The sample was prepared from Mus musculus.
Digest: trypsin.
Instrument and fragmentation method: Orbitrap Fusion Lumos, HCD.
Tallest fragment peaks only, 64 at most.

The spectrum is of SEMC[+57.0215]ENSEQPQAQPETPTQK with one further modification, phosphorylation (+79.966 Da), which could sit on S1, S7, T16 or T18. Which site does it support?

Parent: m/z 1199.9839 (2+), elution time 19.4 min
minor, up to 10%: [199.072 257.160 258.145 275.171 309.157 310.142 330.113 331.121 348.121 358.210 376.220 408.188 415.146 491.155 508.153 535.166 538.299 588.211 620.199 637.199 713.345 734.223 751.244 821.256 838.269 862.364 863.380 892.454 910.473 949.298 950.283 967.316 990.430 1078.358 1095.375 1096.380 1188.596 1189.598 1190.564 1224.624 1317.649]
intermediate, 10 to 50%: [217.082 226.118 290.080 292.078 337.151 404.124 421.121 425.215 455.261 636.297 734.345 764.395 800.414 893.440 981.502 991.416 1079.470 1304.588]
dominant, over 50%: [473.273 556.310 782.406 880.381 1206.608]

T16 accounts for y3 at 376.220 and y4 at 473.273, which T18 cannot do. T16, not S7, is consistent with y7 at 880.381, y9 at 1079.470 and y11 at 1304.588. Looking at b2 at 217.082, y7 at 880.381 and y11 at 1304.588, the match is with T16, not with S1. The modified residue is T16: SEMC[+57.0215]ENSEQPQAQPET[+79.9663]PTQK.

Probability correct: 99%
Peak identities: 199.072 (b2-H2O), 217.082 (b2), 226.118 (int(QP)), 257.160 (y2-H2O), 258.145 (y2-NH3), 275.171 (y2), 290.080 (int(C[+57.0215]E)), 292.078 (int(MC[+57.0215])), 330.113 (b3-H2O), 348.121 (b3), 358.210 (y3-H2O), 376.220 (y3), 404.124 (int(C[+57.0215]EN)), 421.121 (int(EMC[+57.0215])), 425.215 (int(QPQA)), 455.261 (y4-H2O), 473.273 (y4), 491.155 (int(C[+57.0215]ENS)), 508.153 (b4), 535.166 (int(MC[+57.0215]EN)), 556.310 (y5-H3PO4), 637.199 (b5), 734.223 (b6-NH3), 751.244 (b6), 782.406 (y7-H3PO4), 821.256 (b7-NH3), 838.269 (b7), 862.364 (y7-H2O), 880.381 (y7), 910.473 (y8-H3PO4), 949.298 (b8-H2O), 950.283 (b8-NH3), 967.316 (b8), 981.502 (y9-H3PO4), 990.430 (y8-H2O), 991.416 (y8-NH3), 1078.358 (b9-NH3), 1079.470 (y9), 1095.375 (b9), 1096.380 (b9 iso1), 1206.608 (y11-H3PO4), 1304.588 (y11)